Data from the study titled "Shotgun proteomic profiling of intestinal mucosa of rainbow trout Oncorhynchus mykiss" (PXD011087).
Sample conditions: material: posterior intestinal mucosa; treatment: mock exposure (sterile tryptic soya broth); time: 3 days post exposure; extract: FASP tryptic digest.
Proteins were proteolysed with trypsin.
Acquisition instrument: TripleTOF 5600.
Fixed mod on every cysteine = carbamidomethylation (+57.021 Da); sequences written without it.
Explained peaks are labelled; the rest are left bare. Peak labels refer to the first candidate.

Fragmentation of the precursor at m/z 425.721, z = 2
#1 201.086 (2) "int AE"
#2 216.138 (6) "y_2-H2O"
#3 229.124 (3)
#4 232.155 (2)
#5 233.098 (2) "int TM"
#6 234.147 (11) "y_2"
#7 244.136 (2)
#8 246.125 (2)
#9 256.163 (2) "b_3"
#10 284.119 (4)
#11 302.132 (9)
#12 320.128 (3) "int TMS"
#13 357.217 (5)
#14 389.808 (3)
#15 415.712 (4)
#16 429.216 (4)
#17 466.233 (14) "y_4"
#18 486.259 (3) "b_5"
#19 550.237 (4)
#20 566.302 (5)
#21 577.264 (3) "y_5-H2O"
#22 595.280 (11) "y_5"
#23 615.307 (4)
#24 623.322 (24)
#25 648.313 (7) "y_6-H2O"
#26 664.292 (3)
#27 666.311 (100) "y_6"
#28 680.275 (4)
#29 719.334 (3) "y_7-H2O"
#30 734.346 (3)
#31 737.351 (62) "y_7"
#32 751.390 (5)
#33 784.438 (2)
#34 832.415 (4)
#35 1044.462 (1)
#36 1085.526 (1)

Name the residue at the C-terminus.
Lysine [K].

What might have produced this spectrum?
1. LAAETMSK	0.99

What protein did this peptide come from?
MOB-like protein phocein (MOB4, A0A8C7QWC3), residues 86 to 93 (shared; other genes: 3).

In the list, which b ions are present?
b3 and b5.